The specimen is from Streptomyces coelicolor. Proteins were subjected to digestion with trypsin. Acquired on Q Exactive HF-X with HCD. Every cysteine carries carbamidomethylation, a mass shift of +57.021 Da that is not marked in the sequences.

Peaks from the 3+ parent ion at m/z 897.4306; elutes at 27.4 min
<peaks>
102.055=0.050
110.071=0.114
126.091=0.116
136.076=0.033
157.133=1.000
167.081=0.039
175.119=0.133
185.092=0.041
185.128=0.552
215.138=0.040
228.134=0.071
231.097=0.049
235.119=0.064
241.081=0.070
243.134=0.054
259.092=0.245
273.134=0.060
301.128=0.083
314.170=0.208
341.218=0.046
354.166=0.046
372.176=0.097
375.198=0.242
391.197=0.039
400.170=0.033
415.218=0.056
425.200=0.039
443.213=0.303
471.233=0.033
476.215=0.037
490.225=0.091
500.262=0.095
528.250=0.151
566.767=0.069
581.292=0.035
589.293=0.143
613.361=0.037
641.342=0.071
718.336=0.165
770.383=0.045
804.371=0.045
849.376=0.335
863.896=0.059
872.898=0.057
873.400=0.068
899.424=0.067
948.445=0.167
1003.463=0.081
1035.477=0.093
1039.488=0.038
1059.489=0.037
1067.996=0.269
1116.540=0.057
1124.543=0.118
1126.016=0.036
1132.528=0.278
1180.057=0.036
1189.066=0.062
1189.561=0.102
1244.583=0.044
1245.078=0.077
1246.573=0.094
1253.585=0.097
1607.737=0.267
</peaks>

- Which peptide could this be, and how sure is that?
  AIEEIGK(ac)YHPTYNPSVMEVDAER
How sure: 99%

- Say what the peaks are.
  a_2 157.133
b_2 185.128
y_7 849.376
b_4 443.213
y_10 1132.528
y_18++ 1067.996
y_14 1607.737
int(EE) 259.092
y_3 375.198
b_3 314.170
y_8 948.445
y_6 718.336
y_5 589.293
y_1 175.119
y_19++ 1124.543
immonium K(ac)-NH3 126.091
immonium H 110.071
y_20++ isotope 1189.561
y_21++ 1253.585
int(IEE) 372.176
y_11 1246.573
y_9 1035.477
y_4 490.225
int(YH) 301.128
y_21-NH3++ 1245.078
int(GK(ac)) 228.134
int(EE-H2O) 241.081
y_10++ 566.767
y_15++ isotope 873.400
int(HP) 235.119
y_20++ 1189.066
int(YH-CO) 273.134
y_15-H2O++ 863.896
y_15++ 872.898
a_4 415.218
int(IE) 243.134
immonium E 102.055
int(EE-CO) 231.097
int(IEE-H2O) 354.166
int(IGK(ac)) 341.218
y_14++ 804.371
y_21-H2O++ 1244.583
int(PS) 185.092
int(IE-CO) 215.138
int(PS-H2O) 167.081
int(GK(ac)Y) 391.197
y_17++ 1039.488
int(PTYN) 476.215
y_18-NH3++ 1059.489
y_20-H2O++ 1180.057
int(K(ac)YH) 471.233
immonium Y 136.076

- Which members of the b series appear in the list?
  b2, b3 and b4.